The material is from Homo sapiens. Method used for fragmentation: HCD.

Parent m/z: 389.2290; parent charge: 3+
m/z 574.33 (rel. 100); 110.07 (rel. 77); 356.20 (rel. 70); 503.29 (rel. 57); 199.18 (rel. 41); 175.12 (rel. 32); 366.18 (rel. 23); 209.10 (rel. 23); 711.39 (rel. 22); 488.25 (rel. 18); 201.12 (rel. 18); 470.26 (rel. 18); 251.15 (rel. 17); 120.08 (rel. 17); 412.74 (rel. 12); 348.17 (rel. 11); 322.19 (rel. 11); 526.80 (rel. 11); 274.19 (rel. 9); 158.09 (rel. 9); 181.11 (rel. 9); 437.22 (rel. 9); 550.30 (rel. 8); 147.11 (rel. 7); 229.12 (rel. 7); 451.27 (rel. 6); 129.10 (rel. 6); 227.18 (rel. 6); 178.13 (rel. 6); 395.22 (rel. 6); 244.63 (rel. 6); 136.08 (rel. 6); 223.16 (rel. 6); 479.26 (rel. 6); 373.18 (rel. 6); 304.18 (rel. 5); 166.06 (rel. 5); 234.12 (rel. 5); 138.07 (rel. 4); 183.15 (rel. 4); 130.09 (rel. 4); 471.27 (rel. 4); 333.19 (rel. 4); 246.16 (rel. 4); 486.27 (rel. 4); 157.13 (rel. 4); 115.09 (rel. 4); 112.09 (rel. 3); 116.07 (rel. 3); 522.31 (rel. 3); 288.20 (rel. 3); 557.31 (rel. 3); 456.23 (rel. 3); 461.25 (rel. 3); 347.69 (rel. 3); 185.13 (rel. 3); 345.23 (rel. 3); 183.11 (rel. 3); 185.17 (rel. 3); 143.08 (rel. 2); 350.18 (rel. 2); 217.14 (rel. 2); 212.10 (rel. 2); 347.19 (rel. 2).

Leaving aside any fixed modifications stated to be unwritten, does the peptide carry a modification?
None to report.

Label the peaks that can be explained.
y1 +R 175.12
y2 +A 246.16
y3 +S 333.19
y5 +LG 503.29
y6 +A 574.33
y7 +H 711.39
y7 2+ 356.20
y8 2+ +L 412.74
y9 2+ +D 470.26
y10 2+ +L 526.80
b2 +LL 227.18
y1-NH3 158.09
y4-NH3 373.18
y5-NH3 486.27
y6-NH3 557.31
y7-H2O 2+ 347.19
y9-H2O 2+ 461.25
a2 199.18
int AL-CO 157.13
int HA-CO 181.11
int AL 185.13
int LD-CO 201.12
int HA 209.10
int LH-CO 223.16
int LD 229.12
int LH 251.15
int LHA 322.19
int DLH 366.18
int DLHA 437.22
int LDLH 479.26
imm. H 110.07
imm. R-NH3 112.09

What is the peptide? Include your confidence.
1. LLDLHALGSAR [99%]

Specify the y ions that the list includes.
y1, y2, y3, y5, y6, y7, y8, y9 and y10.

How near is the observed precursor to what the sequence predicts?
The m/z calculates to 389.2278, so the error is +3.1 ppm.

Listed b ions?
b2.

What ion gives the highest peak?
The annotation at m/z 574.33 is y6, which stands for the last 6 residues (ALGSAR), charge 1+.